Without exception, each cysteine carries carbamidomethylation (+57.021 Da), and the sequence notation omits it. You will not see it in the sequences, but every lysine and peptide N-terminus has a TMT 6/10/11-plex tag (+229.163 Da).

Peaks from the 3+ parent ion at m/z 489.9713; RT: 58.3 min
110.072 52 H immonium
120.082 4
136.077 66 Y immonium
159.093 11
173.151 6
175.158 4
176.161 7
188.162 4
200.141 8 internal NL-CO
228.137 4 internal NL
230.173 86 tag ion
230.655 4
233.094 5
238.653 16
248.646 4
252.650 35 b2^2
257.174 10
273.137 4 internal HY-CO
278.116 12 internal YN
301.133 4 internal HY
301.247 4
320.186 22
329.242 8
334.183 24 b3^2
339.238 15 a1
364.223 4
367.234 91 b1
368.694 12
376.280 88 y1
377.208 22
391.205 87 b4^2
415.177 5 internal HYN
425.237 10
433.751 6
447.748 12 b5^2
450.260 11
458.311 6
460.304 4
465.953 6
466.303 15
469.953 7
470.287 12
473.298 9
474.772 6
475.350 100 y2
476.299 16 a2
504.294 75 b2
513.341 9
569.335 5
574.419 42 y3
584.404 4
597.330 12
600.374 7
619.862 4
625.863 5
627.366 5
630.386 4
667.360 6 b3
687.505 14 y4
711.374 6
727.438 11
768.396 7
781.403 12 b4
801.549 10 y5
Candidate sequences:
1) HHYNLVVK (99%)
Molecular formula: C63[13C]8H112N16[15N]2O15 | Calculated monoisotopic mass: 1466.8764 Da | Precursor mass error: +10.7 ppm | Matched intensity: 73% | Taxon: Desulfitobacterium hafniense | Stretches of unproven order: none

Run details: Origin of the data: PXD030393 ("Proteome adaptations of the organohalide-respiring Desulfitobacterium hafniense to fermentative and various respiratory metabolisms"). Organism of origin: Desulfitobacterium hafniense DCB-2. Experimental condition: strain: DCB-2; material: cells; extract: OFF-Gel peptide fraction; fraction: 12. The proteins had been digested by trypsin. Acquisition: HCD on Orbitrap Fusion Lumos.